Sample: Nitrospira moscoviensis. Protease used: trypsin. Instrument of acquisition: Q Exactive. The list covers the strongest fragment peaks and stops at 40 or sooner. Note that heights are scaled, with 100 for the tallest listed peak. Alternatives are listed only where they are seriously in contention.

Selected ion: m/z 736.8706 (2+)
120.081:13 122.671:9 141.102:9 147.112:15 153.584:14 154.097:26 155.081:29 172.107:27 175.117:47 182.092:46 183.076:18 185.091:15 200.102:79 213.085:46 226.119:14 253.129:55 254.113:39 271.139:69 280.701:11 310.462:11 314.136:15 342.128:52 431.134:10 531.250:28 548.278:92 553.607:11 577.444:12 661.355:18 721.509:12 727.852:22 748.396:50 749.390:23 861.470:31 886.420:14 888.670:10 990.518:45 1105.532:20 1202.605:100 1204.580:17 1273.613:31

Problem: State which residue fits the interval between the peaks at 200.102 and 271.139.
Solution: The match is alanine (A): gap 71.037, residue mass 71.037.

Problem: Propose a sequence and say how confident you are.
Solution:
- QAAPDELSLPFER (0.99)

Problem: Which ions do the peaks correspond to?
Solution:
120.081  F immonium
172.107  a2
175.117  y1
182.092  b2-H2O
183.076  b2-NH3
185.091  int. PD-CO
200.102  b2
213.085  int. PD
253.129  b3-H2O
254.113  b3-NH3
271.139  b3
342.128  int. PDE
531.250  y4-NH3
548.278  y4
661.355  y5
727.852  precursor-H2O(2+)
748.396  y6
861.470  y7
990.518  y8
1105.532  y9
1202.605  y10
1273.613  y11